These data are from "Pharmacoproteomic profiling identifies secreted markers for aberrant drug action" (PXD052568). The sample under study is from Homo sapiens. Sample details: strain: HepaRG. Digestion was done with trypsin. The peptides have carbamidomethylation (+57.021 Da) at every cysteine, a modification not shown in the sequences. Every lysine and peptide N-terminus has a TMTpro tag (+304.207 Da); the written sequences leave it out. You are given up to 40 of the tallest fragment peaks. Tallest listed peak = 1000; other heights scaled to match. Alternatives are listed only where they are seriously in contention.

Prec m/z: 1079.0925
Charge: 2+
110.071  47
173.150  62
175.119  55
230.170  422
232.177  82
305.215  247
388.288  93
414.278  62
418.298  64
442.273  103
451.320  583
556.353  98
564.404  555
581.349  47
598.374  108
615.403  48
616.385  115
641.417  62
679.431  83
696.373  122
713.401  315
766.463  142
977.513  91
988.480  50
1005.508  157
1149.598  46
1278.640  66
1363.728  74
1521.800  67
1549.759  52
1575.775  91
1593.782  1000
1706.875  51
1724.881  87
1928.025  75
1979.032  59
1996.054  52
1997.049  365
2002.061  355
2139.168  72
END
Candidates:
1. HRDYETATLSDIK, probability 99%
PTMs: only the fixed ones; Molecular formula: C82[13C]14H155N21[15N]4O30; Theoretical neutral mass: 2156.1723 Da; Explained intensity: 60%; Bond coverage: 9 of 12; Source protein: Alpha-actinin-4 (ACTN4, O43707); Organism: Homo sapiens; Precursor neutral mass: 2156.170 Da; Order taken from the database: Y4-E5, T6-T8
Ion assignments:
110.07,imm(H)
305.22,tag ion
414.28,a1
442.27,b1
451.32,y1
564.40,y2
581.35,b2-NH3
598.37,b2
679.43,y3
713.40,b3
766.46,y4
977.51,a5
988.48,b5-NH3
1005.51,b5
1278.64,b8
1575.78,b11-H2O
1593.78,b11
1706.88,b12